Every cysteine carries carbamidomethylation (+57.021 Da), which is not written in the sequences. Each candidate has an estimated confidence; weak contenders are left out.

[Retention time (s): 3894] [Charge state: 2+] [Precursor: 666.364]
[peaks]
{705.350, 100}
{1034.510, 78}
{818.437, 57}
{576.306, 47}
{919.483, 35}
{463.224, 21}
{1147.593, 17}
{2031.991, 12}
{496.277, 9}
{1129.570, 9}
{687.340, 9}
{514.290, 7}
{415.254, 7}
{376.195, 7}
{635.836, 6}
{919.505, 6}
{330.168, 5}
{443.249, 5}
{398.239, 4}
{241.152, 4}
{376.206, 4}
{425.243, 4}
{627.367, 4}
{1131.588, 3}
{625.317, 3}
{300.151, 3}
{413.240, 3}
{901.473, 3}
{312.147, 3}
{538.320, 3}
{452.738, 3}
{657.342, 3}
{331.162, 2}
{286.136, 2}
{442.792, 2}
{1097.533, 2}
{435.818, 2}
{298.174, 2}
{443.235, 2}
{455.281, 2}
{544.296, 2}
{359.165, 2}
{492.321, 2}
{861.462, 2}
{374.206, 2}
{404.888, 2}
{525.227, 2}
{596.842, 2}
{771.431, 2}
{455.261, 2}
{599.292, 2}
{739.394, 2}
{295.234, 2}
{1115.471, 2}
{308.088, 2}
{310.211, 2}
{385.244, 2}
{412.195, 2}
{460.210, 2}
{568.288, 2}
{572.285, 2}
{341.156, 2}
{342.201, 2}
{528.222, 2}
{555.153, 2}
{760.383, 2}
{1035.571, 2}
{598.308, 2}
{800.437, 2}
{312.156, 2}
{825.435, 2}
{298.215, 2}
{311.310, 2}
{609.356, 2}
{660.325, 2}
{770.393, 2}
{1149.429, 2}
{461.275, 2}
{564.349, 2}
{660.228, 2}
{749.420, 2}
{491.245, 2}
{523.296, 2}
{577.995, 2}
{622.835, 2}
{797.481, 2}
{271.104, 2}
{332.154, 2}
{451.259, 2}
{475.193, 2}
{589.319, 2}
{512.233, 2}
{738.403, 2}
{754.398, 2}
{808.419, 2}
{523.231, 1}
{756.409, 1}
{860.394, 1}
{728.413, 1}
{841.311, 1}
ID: ALLDTLELSNSR
Probability correct: 99%
PTMs: none
Ions assigned: b3 298.215; int. LDT-18 312.156; int. LDT 330.168; int. LLD 342.201; y3-17 359.165; y3 376.195; a4 385.244; b4 413.240; int. LLDT 443.249; y4 463.224; b5-18 496.277; b5 514.290; y5 576.306; b6-18 609.356; b6 627.367; y6-18 687.340; y6 705.350; a7 728.413; b7-18 738.403; b7 756.409; y7-18 800.437; y7 818.437; y8-18 901.473; y8 919.483; y9 1034.510; y10-18 1129.570; y10 1147.593

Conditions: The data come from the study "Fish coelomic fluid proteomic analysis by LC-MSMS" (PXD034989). The digestion used trypsin. MS used: timsTOF Pro.